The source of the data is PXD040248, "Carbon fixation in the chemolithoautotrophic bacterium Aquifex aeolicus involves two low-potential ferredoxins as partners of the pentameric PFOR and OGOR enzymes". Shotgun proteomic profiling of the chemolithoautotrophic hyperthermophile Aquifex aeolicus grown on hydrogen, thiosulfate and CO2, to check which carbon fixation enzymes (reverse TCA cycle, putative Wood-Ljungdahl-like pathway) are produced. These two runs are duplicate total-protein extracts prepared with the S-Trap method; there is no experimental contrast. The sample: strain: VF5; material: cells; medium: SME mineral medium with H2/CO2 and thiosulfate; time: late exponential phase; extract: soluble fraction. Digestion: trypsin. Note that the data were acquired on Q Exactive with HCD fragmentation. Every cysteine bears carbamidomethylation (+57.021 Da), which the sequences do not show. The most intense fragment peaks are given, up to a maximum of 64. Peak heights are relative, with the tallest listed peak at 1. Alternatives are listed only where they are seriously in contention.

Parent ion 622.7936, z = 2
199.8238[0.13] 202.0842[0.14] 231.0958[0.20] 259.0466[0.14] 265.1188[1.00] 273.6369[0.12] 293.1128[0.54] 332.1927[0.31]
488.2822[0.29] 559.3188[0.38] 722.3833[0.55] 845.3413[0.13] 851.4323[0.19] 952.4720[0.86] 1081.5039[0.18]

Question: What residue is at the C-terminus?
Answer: It is lysine (K).

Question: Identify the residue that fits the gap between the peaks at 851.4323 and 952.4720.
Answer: Observed 101.0397, residue mass 101.0477, matched to threonine (T).

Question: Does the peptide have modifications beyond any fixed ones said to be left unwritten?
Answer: No reportable modification.

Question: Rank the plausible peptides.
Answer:
- YETEYAGVNAK	99%

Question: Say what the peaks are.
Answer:
| m/z | ion |
|---|---|
| 265.12 | a2 |
| 952.47 | y9 |
| 722.38 | y7 |
| 293.11 | b2 |
| 559.32 | y6 |
| 332.19 | y3 |
| 488.28 | y5 |
| 231.10 | int. ET |
| 851.43 | y8 |

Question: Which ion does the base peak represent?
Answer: The m/z 265.1188 peak is a2, meaning the first 2 residues (YE), charge 1+, minus CO.